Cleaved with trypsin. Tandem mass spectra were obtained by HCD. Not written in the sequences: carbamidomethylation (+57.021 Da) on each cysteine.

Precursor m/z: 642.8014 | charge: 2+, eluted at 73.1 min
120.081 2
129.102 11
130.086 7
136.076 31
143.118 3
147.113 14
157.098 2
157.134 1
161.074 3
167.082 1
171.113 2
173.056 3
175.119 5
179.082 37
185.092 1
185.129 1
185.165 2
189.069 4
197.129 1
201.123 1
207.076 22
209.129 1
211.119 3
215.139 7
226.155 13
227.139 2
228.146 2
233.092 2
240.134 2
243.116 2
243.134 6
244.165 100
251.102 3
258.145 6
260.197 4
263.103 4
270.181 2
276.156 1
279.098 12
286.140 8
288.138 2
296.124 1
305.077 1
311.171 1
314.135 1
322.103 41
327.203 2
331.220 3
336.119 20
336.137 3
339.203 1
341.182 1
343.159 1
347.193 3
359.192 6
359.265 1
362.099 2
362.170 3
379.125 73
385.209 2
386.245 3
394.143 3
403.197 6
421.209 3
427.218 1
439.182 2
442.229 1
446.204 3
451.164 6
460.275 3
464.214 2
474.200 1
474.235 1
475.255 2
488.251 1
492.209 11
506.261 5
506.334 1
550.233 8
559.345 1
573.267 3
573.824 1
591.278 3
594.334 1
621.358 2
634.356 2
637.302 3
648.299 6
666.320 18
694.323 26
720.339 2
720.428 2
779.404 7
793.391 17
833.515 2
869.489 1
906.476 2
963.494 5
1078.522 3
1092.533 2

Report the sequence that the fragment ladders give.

Given a precursor m/z of 642.8014 and a charge of 2+, the neutral mass equals 1283.588 Da.

y ladder from the C-terminus, baseline water + proton = 19.018:
y1 147.113: +128.095 = K
y2 244.165: +97.052 = P
y3 359.192: +115.027 = D
y4 506.261: +147.069 = F
y5 637.302: +131.041 = M
y6 694.323: +57.021 = G
y7 793.391: +99.068 = V
y8 906.476: +113.085 = L/I
y9 963.494: +57.018 = G
y10 1078.522: +115.028 = D
From the last y ion to the intact peptide (MH+): 206.07 = Y with the terminal +43.01

From the N-terminus, the b series, with one proton (1.007) as its origin:
b1 207.076: +206.069 = Y with the terminal +43.01
b2 322.103: +115.027 = D
b3 379.125: +57.022 = G
b4 492.209: +113.084 = L/I
b5 591.278: +99.069 = V
b6 648.299: +57.021 = G

The spectrum matches [+43.0058]-YDGLVGMFDPK, whose calculated mass is 1283.586 Da. The masses do not tell L from I, so that choice is not read from the ladders.

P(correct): 99%
Fragment ions: F immonium at 120.081, y1-H2O at 129.102, y1-NH3 at 130.086, Y immonium at 136.076, internal GL-CO at 143.118, y1 at 147.113, internal VG at 157.098, internal GM-CO at 161.074, internal GL at 171.113, internal DG at 173.056, a1 at 179.082, internal GM at 189.069, b1 at 207.076, y2-H2O at 226.155, y2-NH3 at 227.139, y2 at 244.165, internal FD at 263.103, internal GLV at 270.181, internal DGL at 286.140, internal VGM at 288.138, b2 at 322.103, internal GLVG at 327.203, internal GMF at 336.137, y3-H2O at 341.182, y3 at 359.192, b3 at 379.125, internal DGLV at 385.209, internal MFD at 394.143, internal GMFD at 451.164, a4 at 464.214, b4-H2O at 474.200, y4-H2O at 488.251, b4 at 492.209, y4 at 506.261, b5-H2O at 573.267, b5 at 591.278, y5 at 637.302, b6 at 648.299, y6 at 694.323, y7 at 793.391, y8 at 906.476, y9 at 963.494, y10 at 1078.522